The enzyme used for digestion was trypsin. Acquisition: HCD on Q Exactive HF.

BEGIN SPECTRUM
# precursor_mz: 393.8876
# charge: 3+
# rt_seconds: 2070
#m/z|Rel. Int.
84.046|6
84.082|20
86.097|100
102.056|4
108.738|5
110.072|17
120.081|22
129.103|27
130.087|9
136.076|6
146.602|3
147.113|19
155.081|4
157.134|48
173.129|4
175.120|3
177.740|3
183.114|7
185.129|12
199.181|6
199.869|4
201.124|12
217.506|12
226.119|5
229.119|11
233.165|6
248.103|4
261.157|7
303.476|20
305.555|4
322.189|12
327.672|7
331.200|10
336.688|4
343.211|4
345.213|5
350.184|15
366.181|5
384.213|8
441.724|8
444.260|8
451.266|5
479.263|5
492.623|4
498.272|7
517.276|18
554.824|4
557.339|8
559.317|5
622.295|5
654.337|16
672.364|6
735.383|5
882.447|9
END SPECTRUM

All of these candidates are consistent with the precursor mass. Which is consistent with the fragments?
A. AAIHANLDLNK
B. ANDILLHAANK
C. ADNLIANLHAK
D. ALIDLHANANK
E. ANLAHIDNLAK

D.

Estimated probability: 0.99
Peak identities:
mz,ion
147.113,y1
261.157,y2
517.276,y5
654.337,y6
327.672,y6 2+
384.213,y7 2+
882.447,y8
441.724,y8 2+
498.272,y9 2+
185.129,b2
129.103,y1-H2O
130.087,y1-NH3
157.134,a2
201.124,int(ID-CO)
229.119,int(ID)
322.189,int(LHA)
366.181,int(DLH)
479.263,int(IDLH)
84.082,Imm-K-NH3
86.097,Imm-L/I
110.072,Imm-H